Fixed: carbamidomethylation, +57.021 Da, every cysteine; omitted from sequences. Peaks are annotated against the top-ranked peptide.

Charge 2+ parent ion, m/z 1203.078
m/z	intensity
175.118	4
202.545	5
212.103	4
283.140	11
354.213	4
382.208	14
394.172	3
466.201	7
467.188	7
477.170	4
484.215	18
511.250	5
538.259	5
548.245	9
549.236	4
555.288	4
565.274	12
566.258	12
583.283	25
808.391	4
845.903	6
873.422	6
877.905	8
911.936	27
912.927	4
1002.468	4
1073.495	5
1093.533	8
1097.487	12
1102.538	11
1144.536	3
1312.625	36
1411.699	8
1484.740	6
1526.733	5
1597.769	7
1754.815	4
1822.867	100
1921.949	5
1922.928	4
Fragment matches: y1 175.118 | y7 873.422 | y8 1002.468 | y9 1073.495 | y10 1144.536 | y12 1312.625 | y13 1411.699 | y14 1526.733 | y15 1597.769 | y18 1822.867 | y18++ 911.936 | y19 1921.949 | y22++ 1102.538 | b5 484.215 | b6 583.283 | b9 808.391 | b12 1093.533 | b5-H2O 466.201 | b5-NH3 467.188 | b6-H2O 565.274 | b6-NH3 566.258 | a6 555.288 | int. NP 212.103 | int. PNA 283.140 | int. PNAV 382.208 | int. PGAADV 511.250
Peptide: SNPNAVPGAADVPAAAEGQQQEQR
Conf.: 99%
Modified residues: none; Monoisotopic mass: 2404.1367 Da; Bond coverage: 12 of 23; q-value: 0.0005; Observed mass: 2404.141 Da; Residues whose order the peaks leave open: S1-N2, P3-A5, P7-A9, P13-A14, G18-Q23

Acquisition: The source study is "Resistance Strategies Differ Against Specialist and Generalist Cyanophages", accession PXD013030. Digestion of the proteins employed trypsin. Instrument: Q Exactive, HCD.